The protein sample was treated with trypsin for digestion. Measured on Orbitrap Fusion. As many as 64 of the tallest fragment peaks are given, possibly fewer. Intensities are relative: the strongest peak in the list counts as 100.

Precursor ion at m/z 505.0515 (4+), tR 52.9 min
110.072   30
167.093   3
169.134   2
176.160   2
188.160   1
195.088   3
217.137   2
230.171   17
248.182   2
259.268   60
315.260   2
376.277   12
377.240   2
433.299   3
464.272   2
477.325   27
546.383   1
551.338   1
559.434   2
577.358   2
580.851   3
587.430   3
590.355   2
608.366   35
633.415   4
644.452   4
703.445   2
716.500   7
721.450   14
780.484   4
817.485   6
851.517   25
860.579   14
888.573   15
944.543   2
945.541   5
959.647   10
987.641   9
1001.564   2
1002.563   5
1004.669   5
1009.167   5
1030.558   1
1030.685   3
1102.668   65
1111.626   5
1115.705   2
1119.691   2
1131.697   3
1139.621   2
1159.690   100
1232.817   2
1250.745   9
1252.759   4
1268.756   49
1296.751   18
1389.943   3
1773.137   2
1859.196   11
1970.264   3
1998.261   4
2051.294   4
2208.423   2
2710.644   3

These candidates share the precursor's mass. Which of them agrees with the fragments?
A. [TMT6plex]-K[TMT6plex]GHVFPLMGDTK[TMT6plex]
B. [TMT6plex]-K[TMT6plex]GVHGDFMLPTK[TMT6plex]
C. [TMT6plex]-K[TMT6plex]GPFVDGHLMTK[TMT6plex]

C; [TMT6plex]-K[TMT6plex]GPFVDGHLMTK[TMT6plex].

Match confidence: confident
Fragment assignments: 110.07 is immonium H | 167.09 is internal-GH-CO | 195.09 is internal-GH | 230.17 is whole tag | 376.28 is y1 | 477.33 is y2 | 559.43 is a1 | 587.43 is b1 | 590.36 is y3-H2O | 608.37 is y3 | 644.45 is b2 | 703.45 is y4-H2O | 721.45 is y4 | 860.58 is a4 | 888.57 is b4 | 959.65 is a5 | 987.64 is b5 | 1030.56 is y7 | 1102.67 is b6 | 1111.63 is y8-H2O | 1131.70 is a7 | 1159.69 is b7 | 1268.76 is a8 | 1296.75 is b8